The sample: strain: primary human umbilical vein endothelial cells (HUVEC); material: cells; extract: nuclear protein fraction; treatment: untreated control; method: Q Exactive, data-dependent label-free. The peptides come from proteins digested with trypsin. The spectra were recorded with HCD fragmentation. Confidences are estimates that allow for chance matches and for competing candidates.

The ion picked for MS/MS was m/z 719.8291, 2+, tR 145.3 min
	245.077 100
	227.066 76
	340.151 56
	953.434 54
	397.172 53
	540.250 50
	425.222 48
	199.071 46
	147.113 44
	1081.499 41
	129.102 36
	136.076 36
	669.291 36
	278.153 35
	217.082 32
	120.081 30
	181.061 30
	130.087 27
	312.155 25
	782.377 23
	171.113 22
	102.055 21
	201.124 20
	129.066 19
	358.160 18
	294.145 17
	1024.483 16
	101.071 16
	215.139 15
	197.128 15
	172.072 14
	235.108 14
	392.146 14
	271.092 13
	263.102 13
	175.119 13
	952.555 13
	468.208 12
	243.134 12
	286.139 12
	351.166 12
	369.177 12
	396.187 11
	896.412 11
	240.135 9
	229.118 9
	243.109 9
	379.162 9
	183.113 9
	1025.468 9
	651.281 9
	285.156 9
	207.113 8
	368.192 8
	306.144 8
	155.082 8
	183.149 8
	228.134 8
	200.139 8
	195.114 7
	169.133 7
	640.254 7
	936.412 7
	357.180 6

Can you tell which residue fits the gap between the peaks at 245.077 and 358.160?
The observed gap, 113.083, agrees with the residue mass of leucine or isoleucine (L/I), 113.084.

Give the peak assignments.
147.113 -> y1 | 278.153 -> y2 | 425.222 -> y3 | 540.250 -> y4 | 669.291 -> y5 | 782.377 -> y6 | 896.412 -> y7 | 953.434 -> y8 | 1024.483 -> y9 | 1081.499 -> y10 | 245.077 -> b2 | 358.160 -> b3 | 129.102 -> y1-H2O | 130.087 -> y1-NH3 | 651.281 -> y5-H2O | 936.412 -> y8-NH3 | 227.066 -> b2-H2O | 340.151 -> b3-H2O | 397.172 -> b4-H2O | 468.208 -> b5-H2O | 640.254 -> b7-NH3 | 102.055 -> a1 | 217.082 -> a2 | 101.071 -> int. GA-CO | 129.066 -> int. GA | 171.113 -> int. LG | 172.072 -> int. GN | 200.139 -> int. NL-CO | 201.124 -> int. DL-CO | 215.139 -> int. LE-CO | 228.134 -> int. NL | 229.118 -> int. DL | 235.108 -> int. DF-CO | 243.109 -> int. AGN | 243.134 -> int. LE | 263.102 -> int. DF | 285.156 -> int. GNL | 286.139 -> int. DLG | 357.180 -> int. NLE | 392.146 -> int. EDF | 120.081 -> imm(F)

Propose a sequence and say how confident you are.
EDLGAGNLEDFMK
Estimated confidence: 0.99

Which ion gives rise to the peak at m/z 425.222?
The identity of the m/z 425.222 peak is y3: the last 3 residues (FMK), charge 1+.

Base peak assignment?
The peak at m/z 245.077 comes from b2, that is, the first 2 residues (ED), charge 1+.